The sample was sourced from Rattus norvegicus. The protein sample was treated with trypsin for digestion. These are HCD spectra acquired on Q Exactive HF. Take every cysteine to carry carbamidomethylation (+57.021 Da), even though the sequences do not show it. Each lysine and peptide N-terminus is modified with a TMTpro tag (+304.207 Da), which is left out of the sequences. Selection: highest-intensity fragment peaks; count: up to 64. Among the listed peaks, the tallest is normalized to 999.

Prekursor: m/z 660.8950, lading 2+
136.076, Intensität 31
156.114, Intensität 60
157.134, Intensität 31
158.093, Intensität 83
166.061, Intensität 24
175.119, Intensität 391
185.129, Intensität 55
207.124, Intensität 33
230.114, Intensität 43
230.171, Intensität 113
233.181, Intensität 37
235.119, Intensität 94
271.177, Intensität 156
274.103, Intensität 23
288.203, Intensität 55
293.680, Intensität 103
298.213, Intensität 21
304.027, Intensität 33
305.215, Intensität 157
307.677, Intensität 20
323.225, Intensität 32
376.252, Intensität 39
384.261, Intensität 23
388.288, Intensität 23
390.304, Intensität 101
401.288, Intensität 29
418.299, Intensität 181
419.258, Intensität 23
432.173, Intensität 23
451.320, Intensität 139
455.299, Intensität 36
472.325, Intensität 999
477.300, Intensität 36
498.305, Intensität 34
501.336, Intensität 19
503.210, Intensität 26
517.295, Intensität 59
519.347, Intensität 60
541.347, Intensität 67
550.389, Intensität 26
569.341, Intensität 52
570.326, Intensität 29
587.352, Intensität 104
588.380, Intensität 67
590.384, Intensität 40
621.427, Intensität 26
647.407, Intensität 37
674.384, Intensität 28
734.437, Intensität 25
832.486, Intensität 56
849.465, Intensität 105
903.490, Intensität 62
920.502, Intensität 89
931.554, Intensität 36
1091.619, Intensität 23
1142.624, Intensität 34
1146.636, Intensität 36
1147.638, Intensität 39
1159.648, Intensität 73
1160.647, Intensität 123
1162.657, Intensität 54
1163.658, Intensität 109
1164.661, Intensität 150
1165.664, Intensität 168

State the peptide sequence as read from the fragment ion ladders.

With a charge of 2+, the precursor at m/z 660.8950 amounts to 1319.775 Da as a neutral molecule.

y series, C-terminal end first, starting from the mass of water plus a proton (19.018):
y1 175.119: +156.101 = R
y2 288.203: +113.084 = L/I
y3 401.288: +113.085 = L/I
y4 472.325: +71.037 = A
y5 587.352: +115.027 = maybe D
y6 674.384: +87.032 = S
y8 903.490: +229.106 = a gap (could be Q + T, in either order)
Interval from the last y ion to the full peptide (MH+): 417.29 = L/I with the terminal +304.21

Here is the b series, read from the N-terminus and starting from a proton (1.007):
b1 418.299: +417.292 = L/I with the terminal +304.21
b2 519.347: +101.048 = T
b3 647.407: +128.060 = Q
b4 734.437: +87.030 = S
b5 849.465: +115.028 = maybe D
b6 920.502: +71.037 = A
The whole peptide (MH+ - H2O) lies 382.27 above the last b ion, matching a stretch that the mass alone does not identify

Putting the steps together: LTQS[115.028 Da]ALLR. This is not a full sequence. I and L are not distinguished.

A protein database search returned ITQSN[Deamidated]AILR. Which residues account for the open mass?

N[Deamidated] weighs 115.027, for the gap of 115.028.
Its calculated mass is 1319.773 Da, and the precursor gives 1319.775.

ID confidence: 0.99
Ion assignments:
y1: 175.119
y2: 288.203
y3: 401.288
y4: 472.325
y5: 587.352
y6: 674.384
y8: 903.490
b1: 418.299
b2: 519.347
b3: 647.407
b4: 734.437
b5: 849.465
b6: 920.502
y1-NH3: 158.093
y2-NH3: 271.177
y3-NH3: 384.261
y4-NH3: 455.299
y5-NH3: 570.326
b2-H2O: 501.336
a1: 390.304
internal AI-CO: 157.134
internal AI: 185.129
internal TQ: 230.114
internal SN[Deamidated]A: 274.103
internal AIL: 298.213
internal TQSN[Deamidated]: 432.173
tag ion: 305.215